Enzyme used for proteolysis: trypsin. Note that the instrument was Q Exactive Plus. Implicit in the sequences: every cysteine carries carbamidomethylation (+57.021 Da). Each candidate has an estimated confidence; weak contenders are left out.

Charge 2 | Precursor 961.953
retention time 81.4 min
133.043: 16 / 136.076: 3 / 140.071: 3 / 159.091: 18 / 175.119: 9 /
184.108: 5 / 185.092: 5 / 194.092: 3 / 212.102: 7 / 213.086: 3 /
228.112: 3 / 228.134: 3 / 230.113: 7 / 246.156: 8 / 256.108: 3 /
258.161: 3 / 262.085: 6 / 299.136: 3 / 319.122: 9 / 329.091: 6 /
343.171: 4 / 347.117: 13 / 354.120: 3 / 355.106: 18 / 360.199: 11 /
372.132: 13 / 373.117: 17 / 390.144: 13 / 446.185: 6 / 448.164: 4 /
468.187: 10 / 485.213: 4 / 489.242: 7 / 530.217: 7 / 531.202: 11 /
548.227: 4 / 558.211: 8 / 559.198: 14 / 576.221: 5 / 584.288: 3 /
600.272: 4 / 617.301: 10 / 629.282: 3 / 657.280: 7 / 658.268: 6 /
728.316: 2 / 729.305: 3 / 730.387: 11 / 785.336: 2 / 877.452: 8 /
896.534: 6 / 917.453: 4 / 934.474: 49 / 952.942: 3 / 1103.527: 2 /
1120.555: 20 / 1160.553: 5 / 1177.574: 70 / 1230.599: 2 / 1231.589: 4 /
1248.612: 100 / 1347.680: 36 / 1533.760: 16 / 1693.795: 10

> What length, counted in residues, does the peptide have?
It contains 16 residues.

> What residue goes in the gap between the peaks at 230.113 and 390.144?
It works out to 160.031, which fits cysteine (C) with carbamidomethylation (residue mass 160.031).

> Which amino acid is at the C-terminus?
Residue: arginine (R).

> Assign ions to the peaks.
y(1)	175.119
y(2)	246.156
y(3)	360.199
y(4)	489.242
y(5)	617.301
y(6)	730.387
y(7)	877.452
y(8)	934.474
y(9)	1120.555
y(10)	1177.574
y(11)	1248.612
y(12)	1347.680
y(13)	1533.760
y(14)	1693.795
b(2)	230.113
b(3)	390.144
b(4)	576.221
y(3)-NH3	343.171
y(5)-NH3	600.272
y(8)-NH3	917.453
y(9)-NH3	1103.527
y(10)-NH3	1160.553
y(11)-H2O	1230.599
y(11)-NH3	1231.589
b(2)-H2O	212.102
b(2)-NH3	213.086
b(3)-H2O	372.132
b(3)-NH3	373.117
b(4)-H2O	558.211
b(4)-NH3	559.198
b(5)-H2O	657.280
b(5)-NH3	658.268
b(6)-H2O	728.316
b(6)-NH3	729.305
b(7)-H2O	785.336
a(4)	548.227
precursor-H2O(2+)	952.942
internal VAG	228.134
internal TC	262.085
internal CW-CO	319.122
internal CW	347.117
internal CWV	446.185
internal TCW	448.164
immonium C(cam)	133.043
immonium W	159.091

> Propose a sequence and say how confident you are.
- QTCWVAGWGFLQENAR	0.99

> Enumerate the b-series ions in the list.
b2, b3 and b4.

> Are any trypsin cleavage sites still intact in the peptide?
Zero missed sites.

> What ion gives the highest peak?
The ion at m/z 1248.612 is y(11), corresponding to the last 11 residues (AGWGFLQENAR), charge 1+.